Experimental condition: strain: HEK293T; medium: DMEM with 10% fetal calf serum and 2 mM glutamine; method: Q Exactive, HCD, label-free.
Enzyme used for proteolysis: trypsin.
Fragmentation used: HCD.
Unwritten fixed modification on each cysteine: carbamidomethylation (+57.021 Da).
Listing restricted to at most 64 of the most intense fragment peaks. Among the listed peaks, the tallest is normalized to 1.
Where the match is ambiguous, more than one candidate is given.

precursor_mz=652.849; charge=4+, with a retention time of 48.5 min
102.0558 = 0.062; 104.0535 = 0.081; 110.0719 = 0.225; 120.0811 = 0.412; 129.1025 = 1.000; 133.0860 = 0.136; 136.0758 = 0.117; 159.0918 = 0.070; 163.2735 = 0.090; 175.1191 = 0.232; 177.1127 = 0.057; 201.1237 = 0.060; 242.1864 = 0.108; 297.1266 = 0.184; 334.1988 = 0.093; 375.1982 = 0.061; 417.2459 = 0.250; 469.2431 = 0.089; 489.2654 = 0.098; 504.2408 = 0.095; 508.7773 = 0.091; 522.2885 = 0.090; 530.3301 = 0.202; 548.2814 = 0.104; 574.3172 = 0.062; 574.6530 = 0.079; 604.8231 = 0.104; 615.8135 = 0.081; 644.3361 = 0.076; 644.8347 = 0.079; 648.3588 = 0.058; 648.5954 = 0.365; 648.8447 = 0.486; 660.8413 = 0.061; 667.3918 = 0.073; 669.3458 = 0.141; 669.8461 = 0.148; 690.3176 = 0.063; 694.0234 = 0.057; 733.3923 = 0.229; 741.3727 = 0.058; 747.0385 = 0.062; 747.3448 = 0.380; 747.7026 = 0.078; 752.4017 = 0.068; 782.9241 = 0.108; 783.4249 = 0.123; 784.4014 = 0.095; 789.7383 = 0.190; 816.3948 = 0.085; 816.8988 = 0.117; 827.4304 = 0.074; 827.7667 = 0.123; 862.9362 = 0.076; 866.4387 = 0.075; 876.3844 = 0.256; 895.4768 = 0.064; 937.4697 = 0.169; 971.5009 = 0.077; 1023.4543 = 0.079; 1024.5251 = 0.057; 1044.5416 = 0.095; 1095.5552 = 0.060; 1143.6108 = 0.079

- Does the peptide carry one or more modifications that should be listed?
  No, none to report.

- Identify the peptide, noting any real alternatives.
  KLKEEMEGVVKELAENNHILER 99%

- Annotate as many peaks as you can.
  175.1191 is y1+, 417.2459 is y3+, 530.3301 is y4+, 667.3918 is y5+, 334.1988 is y5++, 895.4768 is y7+, 1024.5251 is y8+, 1095.5552 is y9+, 548.2814 is y9++, 604.8231 is y10++, 669.3458 is y11++, 733.3923 is y12++, 489.2654 is y12+++, 782.9241 is y13++, 522.2885 is y13+++, 574.3172 is y15+++, 747.0385 is y19+++, 789.7383 is y20+++, 827.4304 is y21+++, 242.1864 is b2+, 1044.5416 is b9+, 1143.6108 is b10+, 971.5009 is b17++, 648.5954 is precursor-NH3++++, 102.0558 is immonium E, 104.0535 is immonium M, 110.0719 is immonium H, 574.6530 is y15+++ isotope, 648.8447 is precursor-NH3++++ isotope, 669.8461 is y11++ isotope, 783.4249 is y13++ isotope, 827.7667 is y21+++ isotope

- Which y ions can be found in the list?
  y1, y3, y4, y5, y7, y8, y9, y10, y11, y12, y13, y15, y19, y20 and y21.

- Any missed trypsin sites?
  3 missed: after K1, K3 and K11.